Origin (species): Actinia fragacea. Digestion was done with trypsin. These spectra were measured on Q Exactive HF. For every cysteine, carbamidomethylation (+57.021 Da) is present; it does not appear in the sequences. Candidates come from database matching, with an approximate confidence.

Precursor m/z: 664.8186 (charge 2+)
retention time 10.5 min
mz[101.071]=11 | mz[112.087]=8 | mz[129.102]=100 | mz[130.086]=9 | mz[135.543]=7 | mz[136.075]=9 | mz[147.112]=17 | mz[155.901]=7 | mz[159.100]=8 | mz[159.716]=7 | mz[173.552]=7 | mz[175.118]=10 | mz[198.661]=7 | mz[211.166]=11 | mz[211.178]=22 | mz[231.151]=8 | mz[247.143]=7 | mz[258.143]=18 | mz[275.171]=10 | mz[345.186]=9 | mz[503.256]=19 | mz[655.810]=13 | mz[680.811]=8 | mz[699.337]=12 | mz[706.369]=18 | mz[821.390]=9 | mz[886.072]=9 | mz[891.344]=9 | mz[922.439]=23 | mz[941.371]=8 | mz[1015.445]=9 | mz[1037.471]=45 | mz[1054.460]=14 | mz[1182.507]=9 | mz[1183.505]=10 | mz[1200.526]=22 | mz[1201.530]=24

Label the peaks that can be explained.
m/z 101.071: imm Q
m/z 129.102: y1-H2O+
m/z 130.086: y1-NH3+
m/z 136.075: imm Y
m/z 147.112: y1+
m/z 258.143: y2-NH3+
m/z 275.171: y2+
m/z 655.810: p-H2O++
m/z 706.369: y7+
m/z 821.390: y8+
m/z 922.439: y9+
m/z 941.371: b9+
m/z 1037.471: y10+
m/z 1054.460: b10+
m/z 1182.507: b11+
m/z 1183.505: y11-NH3+
m/z 1200.526: y11+
m/z 1201.530: y11+ iso1

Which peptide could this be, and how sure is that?
- KYDTDSSGSLQK (prob. 99%)

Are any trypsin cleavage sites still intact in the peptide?
Count: 1. Location: after K1.